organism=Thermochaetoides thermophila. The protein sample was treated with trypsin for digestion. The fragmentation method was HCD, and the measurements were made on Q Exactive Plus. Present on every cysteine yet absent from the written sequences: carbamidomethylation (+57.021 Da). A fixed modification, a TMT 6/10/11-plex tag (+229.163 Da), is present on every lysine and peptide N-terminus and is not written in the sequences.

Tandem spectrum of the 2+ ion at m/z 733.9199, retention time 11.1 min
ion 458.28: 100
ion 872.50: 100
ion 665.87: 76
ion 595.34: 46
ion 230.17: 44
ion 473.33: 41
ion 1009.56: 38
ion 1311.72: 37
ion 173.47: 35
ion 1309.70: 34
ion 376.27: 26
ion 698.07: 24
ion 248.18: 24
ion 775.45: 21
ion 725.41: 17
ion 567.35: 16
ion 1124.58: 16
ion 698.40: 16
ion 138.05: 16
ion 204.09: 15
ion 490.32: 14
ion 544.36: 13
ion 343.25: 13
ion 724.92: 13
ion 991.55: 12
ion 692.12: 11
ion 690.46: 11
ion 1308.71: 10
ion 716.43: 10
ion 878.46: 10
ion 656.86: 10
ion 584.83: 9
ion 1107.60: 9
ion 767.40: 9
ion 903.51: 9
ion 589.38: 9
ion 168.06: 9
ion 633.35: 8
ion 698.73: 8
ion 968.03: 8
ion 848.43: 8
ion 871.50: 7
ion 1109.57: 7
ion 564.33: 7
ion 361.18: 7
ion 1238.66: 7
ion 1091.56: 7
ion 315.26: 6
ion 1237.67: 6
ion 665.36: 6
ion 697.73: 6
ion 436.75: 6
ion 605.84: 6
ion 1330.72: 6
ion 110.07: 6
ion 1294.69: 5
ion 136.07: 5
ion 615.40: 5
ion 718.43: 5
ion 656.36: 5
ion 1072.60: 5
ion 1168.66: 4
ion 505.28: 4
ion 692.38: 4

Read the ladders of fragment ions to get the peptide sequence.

The precursor at m/z 733.9199, charge 2+, has a neutral mass of 1465.825 Da.

We read the y series from the C-terminus, starting from water plus a proton (19.018):
y1 376.27: +357.25 = K(+229.16)
y2 490.32: +114.05 = N
y3 589.38: +99.06 = V
y4 718.43: +129.05 = E
y5 775.45: +57.02 = G
y6 872.50: +97.05 = P
y7 1009.56: +137.06 = H
y8 1124.58: +115.02 = D
Subtracting the last y ion from MH+: 342.25 = L/I with the terminal +229.16

Starting from a proton (1.007), the b series reads from the N-terminus:
b1 343.25: +342.24 = L/I with the terminal +229.16
b2 458.28: +115.03 = D
b3 595.34: +137.06 = H
b? 878.46: +283.12 = possibly P + W (order not shown)
b? 1091.56: +213.10 = possibly N + V (order not shown)
Subtracting water and the last b ion from MH+: 357.26 = K(+229.16)

The peptide matched here is IDHPGEVNK; its mass is calculated as 1465.829 Da. Caveat: nothing in these steps tells L from I.

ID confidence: 99%
Fragment assignments: 110.07 is imm. H, 230.17 is cleaved tag, 315.26 is a1, 343.25 is b1, 376.27 is y1, 436.75 is y6++, 458.28 is b2, 490.32 is y2, 505.28 is y7++, 567.35 is a3, 589.38 is y3, 595.34 is b3, 718.43 is y4, 724.92 is prec-H2O++, 725.41 is prec-NH3++, 775.45 is y5, 872.50 is y6, 878.46 is b6, 991.55 is y7-H2O, 1009.56 is y7, 1091.56 is b8, 1124.58 is y8